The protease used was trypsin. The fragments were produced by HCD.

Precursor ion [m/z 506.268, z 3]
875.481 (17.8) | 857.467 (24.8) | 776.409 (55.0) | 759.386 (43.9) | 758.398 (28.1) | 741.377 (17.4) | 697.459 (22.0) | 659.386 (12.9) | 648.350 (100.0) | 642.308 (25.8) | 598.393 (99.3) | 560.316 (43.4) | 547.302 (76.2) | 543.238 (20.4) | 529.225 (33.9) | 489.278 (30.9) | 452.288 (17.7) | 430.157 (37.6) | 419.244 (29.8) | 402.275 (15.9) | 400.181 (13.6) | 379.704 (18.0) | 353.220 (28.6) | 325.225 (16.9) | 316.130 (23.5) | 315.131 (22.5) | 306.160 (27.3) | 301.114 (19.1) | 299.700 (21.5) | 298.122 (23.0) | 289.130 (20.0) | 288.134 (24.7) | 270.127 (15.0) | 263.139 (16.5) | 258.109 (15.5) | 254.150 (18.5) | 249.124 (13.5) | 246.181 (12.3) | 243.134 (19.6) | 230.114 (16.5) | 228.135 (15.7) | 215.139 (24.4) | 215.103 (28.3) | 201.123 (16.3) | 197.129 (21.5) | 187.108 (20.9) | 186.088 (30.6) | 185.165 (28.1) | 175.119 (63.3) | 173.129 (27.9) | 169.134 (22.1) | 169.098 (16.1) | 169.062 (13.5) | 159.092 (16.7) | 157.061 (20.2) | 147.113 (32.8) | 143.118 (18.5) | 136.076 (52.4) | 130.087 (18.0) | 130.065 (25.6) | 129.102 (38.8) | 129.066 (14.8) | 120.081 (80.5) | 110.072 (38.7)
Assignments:
ion	m/z
y(1)	175.12
a(2)	187.11
b(2)	215.10
int TGA	230.11
y(2)-17	289.13
int DGQ	301.11
y(2)	306.16
int GQE	315.13
y(7)-18(2+)	379.70
b(4)	400.18
y(3)	419.24
int DGQE	430.16
b(5)	529.23
y(5)	547.30
b(6)	642.31
y(6)	648.35
b(7)	741.38
y(7)-18	758.40
y(7)-17	759.39
y(7)	776.41
y(8)-18	857.47
y(8)	875.48
Possible sequences:
#1 VDGQEIVQTGAIMR (high)
Molecular formula: C63H109N19O22S | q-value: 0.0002 | Precursor neutral mass: 1515.782 Da | Order not shown by the fragments: V1-D2, G3-Q4, G10-A11